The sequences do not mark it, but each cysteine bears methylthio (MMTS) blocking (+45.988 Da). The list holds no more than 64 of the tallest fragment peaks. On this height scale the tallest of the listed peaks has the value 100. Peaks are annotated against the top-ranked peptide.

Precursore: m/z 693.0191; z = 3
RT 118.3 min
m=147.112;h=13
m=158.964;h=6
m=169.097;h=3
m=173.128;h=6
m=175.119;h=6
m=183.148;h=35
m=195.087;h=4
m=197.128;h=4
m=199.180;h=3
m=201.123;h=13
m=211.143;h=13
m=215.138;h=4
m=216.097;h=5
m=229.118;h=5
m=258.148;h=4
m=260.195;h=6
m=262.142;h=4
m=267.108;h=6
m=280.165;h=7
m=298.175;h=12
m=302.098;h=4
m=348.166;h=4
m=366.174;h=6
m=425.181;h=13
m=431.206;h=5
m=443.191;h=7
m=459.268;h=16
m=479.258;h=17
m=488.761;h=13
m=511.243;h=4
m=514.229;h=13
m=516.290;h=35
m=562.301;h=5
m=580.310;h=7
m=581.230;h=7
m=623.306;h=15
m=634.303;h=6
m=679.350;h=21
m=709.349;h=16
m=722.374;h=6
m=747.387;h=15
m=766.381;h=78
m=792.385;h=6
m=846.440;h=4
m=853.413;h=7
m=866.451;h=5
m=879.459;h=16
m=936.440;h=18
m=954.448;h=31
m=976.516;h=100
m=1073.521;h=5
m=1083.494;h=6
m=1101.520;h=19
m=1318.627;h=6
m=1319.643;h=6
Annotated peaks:
y10 976.516
y8 766.381
internal PI-CO 183.148
y6 516.290
b9 954.448
y7 679.350
b10 1101.520
b9-H2O 936.440
b4 479.258
b6 709.349
y5 459.268
y9 879.459
internal IS 201.123
internal PI 211.143
y10^2 488.761
internal PIS 298.175
internal PIS-H2O 280.165
b5 580.310
b2 267.108
b3 366.174
b7-H2O 792.385
b10-H2O 1083.494
y1 175.119
internal IS-CO 173.128
y11^2 562.301
internal EV 229.118
a10 1073.521
b3-H2O 348.166
internal LT-H2O 197.128
internal LT 215.138
Matches:
- HEVLTETSGFPISYGGIGGR [confident, 99%]
Modified residues: none; Chemical formula: C92H141N25O30; Theoretical neutral mass: 2076.0276 Da; Precursor error: +3.8 ppm; Intensity explained: 75%; Bonds covered: 13 of 19; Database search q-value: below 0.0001; Residues the ladder does not order: H1-E2, T7-G9, G16-G19

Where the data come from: This sample is of Saccharomyces cerevisiae origin. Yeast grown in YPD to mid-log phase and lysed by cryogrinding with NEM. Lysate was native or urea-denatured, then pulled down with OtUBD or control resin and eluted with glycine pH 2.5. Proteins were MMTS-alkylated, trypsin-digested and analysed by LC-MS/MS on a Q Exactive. Experimental condition: material: whole cell lysate, affinity pulldown eluate; medium: YPD; time: mid-exponential phase. Enzymatic digestion was performed using trypsin. The spectra were recorded on Q Exactive.